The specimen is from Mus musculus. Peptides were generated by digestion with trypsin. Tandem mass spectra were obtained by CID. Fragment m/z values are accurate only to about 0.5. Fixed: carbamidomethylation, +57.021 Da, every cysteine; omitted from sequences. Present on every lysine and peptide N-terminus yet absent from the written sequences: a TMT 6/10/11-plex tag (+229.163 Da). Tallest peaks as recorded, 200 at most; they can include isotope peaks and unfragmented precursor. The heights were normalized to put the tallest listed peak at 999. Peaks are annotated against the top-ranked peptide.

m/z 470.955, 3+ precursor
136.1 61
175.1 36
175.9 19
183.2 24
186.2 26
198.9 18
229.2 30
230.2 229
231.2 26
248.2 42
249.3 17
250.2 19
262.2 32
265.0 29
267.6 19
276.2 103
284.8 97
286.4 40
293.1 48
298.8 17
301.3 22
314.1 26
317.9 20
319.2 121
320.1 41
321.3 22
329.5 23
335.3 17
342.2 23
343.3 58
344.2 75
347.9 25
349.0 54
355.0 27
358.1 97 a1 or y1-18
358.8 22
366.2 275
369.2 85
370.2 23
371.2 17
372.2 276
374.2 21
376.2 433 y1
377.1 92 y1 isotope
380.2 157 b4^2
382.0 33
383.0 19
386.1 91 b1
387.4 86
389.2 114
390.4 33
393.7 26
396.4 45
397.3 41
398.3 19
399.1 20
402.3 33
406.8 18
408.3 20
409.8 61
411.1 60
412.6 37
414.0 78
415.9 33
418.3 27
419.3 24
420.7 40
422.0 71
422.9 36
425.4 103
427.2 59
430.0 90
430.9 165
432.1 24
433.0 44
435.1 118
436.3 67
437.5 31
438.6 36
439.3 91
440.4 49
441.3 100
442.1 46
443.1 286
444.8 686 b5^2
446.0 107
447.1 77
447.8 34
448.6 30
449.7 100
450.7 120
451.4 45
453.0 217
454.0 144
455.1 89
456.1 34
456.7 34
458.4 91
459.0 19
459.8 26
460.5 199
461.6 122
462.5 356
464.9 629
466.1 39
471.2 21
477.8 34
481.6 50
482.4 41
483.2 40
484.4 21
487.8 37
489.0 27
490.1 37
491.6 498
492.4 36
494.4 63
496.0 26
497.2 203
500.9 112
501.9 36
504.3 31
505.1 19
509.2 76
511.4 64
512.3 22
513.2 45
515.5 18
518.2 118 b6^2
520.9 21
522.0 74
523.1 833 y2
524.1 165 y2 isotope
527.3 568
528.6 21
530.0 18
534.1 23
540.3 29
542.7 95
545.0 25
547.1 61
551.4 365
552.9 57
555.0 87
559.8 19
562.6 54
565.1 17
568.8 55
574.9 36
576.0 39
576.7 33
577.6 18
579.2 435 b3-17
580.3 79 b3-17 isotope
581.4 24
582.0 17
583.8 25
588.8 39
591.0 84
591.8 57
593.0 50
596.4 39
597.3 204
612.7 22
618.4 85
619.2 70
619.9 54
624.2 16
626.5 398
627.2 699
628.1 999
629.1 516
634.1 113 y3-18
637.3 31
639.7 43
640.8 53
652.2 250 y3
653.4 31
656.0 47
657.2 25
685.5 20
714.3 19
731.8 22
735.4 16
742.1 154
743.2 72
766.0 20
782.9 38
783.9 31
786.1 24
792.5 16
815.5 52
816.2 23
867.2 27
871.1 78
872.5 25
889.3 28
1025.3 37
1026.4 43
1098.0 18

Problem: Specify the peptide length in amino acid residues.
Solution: The peptide is 7 residues long.

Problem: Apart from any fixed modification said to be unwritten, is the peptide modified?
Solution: No modifications to list.

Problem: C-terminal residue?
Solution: The residue is lysine (K).

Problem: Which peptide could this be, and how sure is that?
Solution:
* RPIYEFK, firm, 98%